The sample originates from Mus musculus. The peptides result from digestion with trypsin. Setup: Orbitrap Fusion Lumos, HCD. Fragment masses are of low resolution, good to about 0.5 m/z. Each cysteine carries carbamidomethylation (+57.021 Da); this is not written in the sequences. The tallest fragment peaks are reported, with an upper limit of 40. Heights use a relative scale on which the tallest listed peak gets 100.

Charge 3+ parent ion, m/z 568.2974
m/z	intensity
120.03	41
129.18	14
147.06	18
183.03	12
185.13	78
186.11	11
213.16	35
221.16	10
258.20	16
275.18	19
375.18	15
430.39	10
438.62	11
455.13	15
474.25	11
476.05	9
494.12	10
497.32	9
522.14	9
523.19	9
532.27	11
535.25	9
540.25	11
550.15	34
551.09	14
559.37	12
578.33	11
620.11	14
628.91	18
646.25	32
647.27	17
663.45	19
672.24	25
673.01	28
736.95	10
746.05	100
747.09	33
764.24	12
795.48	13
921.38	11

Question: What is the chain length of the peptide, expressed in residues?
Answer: Residues: 14.

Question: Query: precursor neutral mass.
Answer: Take the m/z, subtract 1.00728, multiply what remains by 3, and you get 1701.870 Da.

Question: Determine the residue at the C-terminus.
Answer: K, lysine.

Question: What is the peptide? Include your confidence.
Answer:
#1 LVFSTFSLFRDDQK (99%)

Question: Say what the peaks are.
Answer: 120.03 F immonium, 147.06 y1, 185.13 a2, 213.16 b2, 258.20 y2-NH3, 275.18 y2, 522.14 b9++, 578.33 y9++, 628.91 y10++, 663.45 y11-H2O++, 672.24 y11++, 746.05 y12++, 795.48 y13++, 921.38 y7

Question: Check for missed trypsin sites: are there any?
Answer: It contains 1, located after R10.

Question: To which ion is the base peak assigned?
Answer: m/z 746.05: y12++, the last 12 residues (FSTFSLFRDDQK), charge 2+.

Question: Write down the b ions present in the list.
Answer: b2 and b9.